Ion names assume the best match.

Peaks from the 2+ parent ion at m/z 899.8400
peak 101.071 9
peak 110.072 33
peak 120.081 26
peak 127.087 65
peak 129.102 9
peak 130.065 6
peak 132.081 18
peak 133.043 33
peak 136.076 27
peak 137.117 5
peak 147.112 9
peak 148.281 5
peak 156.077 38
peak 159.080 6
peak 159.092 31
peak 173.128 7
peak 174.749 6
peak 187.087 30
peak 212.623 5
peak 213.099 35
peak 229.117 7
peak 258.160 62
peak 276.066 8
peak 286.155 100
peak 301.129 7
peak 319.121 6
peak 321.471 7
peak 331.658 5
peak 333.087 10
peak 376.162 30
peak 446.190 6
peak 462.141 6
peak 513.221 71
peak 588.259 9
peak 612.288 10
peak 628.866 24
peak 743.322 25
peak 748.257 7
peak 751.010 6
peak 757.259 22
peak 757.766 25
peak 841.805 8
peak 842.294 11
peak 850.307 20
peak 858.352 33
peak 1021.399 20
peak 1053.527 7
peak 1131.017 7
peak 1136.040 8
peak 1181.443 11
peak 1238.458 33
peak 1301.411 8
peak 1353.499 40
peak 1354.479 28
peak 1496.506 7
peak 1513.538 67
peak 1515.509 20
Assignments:
156.08 → y1+ +H
213.10 → y2+ +G
376.16 → y3+ +Y
513.22 → y4+ +H
612.29 → y5+ +V
743.32 → y6+ +M
858.35 → y7+ +D
1181.44 → y9+ +C[Carbamidomethyl]Y
1238.46 → y10+ +G
1353.50 → y11+ +D
1513.54 → y12+ +C[Carbamidomethyl]
757.26 → y12++
850.31 → y13++ +W
286.16 → b2+ +VW
446.19 → b3+ +C[Carbamidomethyl]
748.26 → y12-H2O++
258.16 → a2+
276.07 → int(C[Carbamidomethyl]D)
301.13 → int(HY)
333.09 → int(C[Carbamidomethyl]DG)
462.14 → int(WC[Carbamidomethyl]D)
110.07 → imm(H)
133.04 → imm(C(cam))
136.08 → imm(Y)
159.09 → imm(W)
757.77 → y12++ iso1
Call: VWC[Carbamidomethyl]DGC[Carbamidomethyl]YDMVHYGH
ID confidence: 99%
Close rivals: none close
Elemental formula: C78H103N21O23S3
Monoisotopic mass: 1797.6698 Da
Cleavages seen: 12 of 13
Source protein: Ethanolamine-phosphate cytidylyltransferase (PCYT2, Q99447)
Species: Homo sapiens
Neutral mass: 1797.665 Da

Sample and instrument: The sample was prepared from Homo sapiens. Conditions of this sample: material: formalin-fixed paraffin-embedded tumor tissue; clinical group: diffuse large B-cell lymphoma; mixed: patient tumor and super-SILAC cell line standard; extract: tryptic peptides, strong anion exchange fractionation. Fragmentation method: HCD.